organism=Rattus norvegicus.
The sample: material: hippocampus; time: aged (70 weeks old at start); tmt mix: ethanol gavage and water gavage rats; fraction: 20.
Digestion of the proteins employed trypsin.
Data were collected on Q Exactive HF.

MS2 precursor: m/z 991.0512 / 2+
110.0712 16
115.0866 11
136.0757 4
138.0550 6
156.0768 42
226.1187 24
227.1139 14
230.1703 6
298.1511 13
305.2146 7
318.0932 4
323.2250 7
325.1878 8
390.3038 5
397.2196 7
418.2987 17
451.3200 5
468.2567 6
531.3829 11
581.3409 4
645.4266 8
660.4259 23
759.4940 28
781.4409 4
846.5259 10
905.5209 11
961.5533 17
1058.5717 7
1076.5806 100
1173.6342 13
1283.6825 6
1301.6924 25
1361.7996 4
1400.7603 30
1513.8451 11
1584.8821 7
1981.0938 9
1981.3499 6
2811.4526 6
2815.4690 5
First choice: (+304.21)-LLEVSDDPQVLAVAAH, very high
Mods: a TMTpro tag on the N-terminus | Chemical formula: C82[13C]7H146N20[15N]2O28 | Monoisotopic mass: 1980.0852 Da | Error: +1.3 ppm | Intensity explained: 87% | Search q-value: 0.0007 | Measured neutral mass: 1980.088 Da | Cleavage: one end was not made by the enzyme | Order taken from the database: none
What each peak is: 156.0768: y1, 227.1139: y2, 298.1511: y3, 397.2196: y4, 468.2567: y5, 581.3409: y6, 905.5209: y9, 418.2987: b1, 531.3829: b2, 660.4259: b3, 759.4940: b4, 846.5259: b5, 961.5533: b6, 1076.5806: b7, 1173.6342: b8, 1301.6924: b9, 1400.7603: b10, 1513.8451: b11, 1584.8821: b12, 1058.5717: b7-18, 1283.6825: b9-18, 390.3038: a1, 1981.0938: precursor, 226.1187: int(PQ), 318.0932: int(SDD), 325.1878: int(PQV), 110.0712: H immonium, 305.2146: whole tag